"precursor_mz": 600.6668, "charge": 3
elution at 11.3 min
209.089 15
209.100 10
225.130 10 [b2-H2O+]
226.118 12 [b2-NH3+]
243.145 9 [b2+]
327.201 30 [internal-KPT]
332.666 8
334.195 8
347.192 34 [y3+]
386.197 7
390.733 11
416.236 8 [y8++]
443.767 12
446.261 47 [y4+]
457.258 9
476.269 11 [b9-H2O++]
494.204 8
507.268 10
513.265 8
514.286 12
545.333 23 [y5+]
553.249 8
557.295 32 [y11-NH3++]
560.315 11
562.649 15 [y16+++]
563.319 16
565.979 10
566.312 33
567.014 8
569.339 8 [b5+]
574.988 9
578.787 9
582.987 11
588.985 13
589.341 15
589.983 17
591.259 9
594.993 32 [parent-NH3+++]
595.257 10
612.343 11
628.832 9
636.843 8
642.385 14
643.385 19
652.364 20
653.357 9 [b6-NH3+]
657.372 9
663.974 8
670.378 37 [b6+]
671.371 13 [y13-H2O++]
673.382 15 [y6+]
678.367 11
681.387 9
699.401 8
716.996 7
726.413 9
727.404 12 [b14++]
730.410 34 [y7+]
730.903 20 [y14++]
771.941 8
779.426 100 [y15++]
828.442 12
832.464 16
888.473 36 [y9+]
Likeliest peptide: NKPTKTELGTGQVVAEK
Posterior probability: 99%
Modified residues: none
Elemental formula: C77H134N22O27
Error: -0.2 ppm
Intensity explained: 54%
Bonds covered: 12 of 16
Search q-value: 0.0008
Measured neutral mass: 1798.979 Da
Residues whose order the peaks leave open: T4-K5, E7-L8, A15-K17

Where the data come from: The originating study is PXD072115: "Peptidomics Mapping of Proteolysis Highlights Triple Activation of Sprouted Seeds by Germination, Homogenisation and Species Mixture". The instrument used was timsTOF Pro.